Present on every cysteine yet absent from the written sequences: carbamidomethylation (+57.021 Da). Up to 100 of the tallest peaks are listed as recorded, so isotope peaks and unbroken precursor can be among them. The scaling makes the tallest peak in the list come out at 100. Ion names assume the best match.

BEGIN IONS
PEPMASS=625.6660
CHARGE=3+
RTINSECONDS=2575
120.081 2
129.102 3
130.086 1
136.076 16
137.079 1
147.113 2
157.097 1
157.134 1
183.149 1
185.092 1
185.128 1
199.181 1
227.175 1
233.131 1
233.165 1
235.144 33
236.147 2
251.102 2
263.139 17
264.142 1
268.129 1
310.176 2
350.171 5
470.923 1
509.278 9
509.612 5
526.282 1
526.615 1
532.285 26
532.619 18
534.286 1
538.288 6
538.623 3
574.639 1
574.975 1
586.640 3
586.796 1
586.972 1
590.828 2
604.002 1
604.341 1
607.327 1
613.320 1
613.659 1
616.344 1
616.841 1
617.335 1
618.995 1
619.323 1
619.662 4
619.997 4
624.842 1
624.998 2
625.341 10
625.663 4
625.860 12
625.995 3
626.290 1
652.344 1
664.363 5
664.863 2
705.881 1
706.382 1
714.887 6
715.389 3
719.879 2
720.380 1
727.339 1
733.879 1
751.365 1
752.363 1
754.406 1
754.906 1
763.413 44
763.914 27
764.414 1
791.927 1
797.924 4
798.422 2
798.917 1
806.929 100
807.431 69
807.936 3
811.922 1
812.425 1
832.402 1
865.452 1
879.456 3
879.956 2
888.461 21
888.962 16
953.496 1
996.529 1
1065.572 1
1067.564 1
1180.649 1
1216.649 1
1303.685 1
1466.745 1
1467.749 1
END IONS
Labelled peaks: 120.08 (immonium F) | 129.10 (y1-H2O) | 130.09 (y1-NH3) | 136.08 (immonium Y) | 137.08 (immonium Y M+1) | 147.11 (y1) | 157.10 (int SP-CO) | 157.13 (int LA-CO) | 185.09 (int SP) | 185.13 (int LA) | 235.14 (a2) | 236.15 (a2 M+1) | 251.10 (int YS) | 263.14 (b2) | 264.14 (b2 M+1) | 310.18 (y2) | 350.17 (b3) | 509.28 (y13³⁺) | 509.61 (y13³⁺ M+1) | 534.29 (y9²⁺) | 538.29 (y14³⁺) | 538.62 (y14³⁺ M+1) | 590.83 (y10²⁺) | 619.66 (precursor-H2O³⁺) | 620.00 (precursor-H2O³⁺ M+1) | 625.66 (precursor³⁺) | 626.00 (precursor³⁺ M+1) | 664.36 (y11²⁺) | 664.86 (y11²⁺ M+1) | 705.88 (y12-H2O²⁺) | 706.38 (y12-H2O²⁺ M+1) | 714.89 (y12²⁺) | 715.39 (y12²⁺ M+1) | 727.34 (y6) | 754.41 (y13-H2O²⁺) | 754.91 (y13-H2O²⁺ M+1) | 763.41 (y13²⁺) | 763.91 (y13²⁺ M+1) | 764.41 (y13²⁺ M+2) | 797.92 (y14-H2O²⁺) | 798.42 (y14-H2O²⁺ M+1) | 798.92 (y14-H2O²⁺ M+2) | 806.93 (y14²⁺) | 807.43 (y14²⁺ M+1) | 807.94 (y14²⁺ M+2) | 879.46 (b8) | 888.46 (y15²⁺) | 888.96 (y15²⁺ M+1) | 996.53 (y8) | 1067.56 (y9) | 1180.65 (y10)
Suggested sequence: VYSPTFLALRGSCLYK
Confidence in the match: firm, 99%
Modifications: only the fixed ones | Molecular formula: C87H135N21O23S | Calculated mass: 1873.9760 Da | Mass error: +0.1 ppm | Matched intensity: 81% | Backbone bonds with an ion: 11 of 15 | Measured neutral mass: 1873.976 Da

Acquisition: Experimental condition: run type: standard. Fragmentation type: HCD. These are synthetic peptides, not a digest.